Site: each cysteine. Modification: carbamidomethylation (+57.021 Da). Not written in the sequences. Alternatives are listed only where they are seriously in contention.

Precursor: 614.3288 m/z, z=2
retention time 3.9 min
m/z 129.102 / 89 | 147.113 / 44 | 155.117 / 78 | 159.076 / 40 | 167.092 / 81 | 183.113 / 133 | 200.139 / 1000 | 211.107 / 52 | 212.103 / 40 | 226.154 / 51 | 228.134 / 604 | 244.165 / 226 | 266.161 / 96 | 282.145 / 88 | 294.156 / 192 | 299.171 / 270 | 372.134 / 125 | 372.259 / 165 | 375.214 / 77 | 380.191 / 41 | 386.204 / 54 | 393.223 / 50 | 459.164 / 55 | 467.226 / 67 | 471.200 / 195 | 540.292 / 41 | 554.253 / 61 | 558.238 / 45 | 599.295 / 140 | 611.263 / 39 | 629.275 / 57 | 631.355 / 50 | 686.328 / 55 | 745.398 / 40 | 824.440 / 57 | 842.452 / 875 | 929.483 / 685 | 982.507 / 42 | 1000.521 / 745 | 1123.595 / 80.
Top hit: NLASPNCVKPK
Probability: 99%
Modified residues: only the fixed ones; Calculated monoisotopic mass: 1226.6441 Da; Precursor error: -0.9 ppm; Bonds covered: 8 of 10; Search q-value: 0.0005; Order not shown by the fragments: N1-L2, C7-V8
Ions assigned: [(129.102, "y1-H2O+"), (147.113, "y1+"), (159.076, "int(AS)"), (200.139, "a2+"), (211.107, "b2-NH3+"), (212.103, "int(PN)"), (226.154, "y2-H2O+"), (228.134, "b2+"), (244.165, "y2+"), (282.145, "b3-NH3+"), (299.171, "b3+"), (372.134, "int(PNC)"), (372.259, "y3+"), (386.204, "b4+"), (459.164, "int(SPNC)"), (471.200, "int(PNCV)"), (599.295, "int(PNCVK)"), (631.355, "y5+"), (745.398, "y6+"), (842.452, "y7+"), (929.483, "y8+"), (982.507, "y9-H2O+"), (1000.521, "y9+")]

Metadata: The digestion used trypsin. Spectra from Orbitrap Fusion Lumos.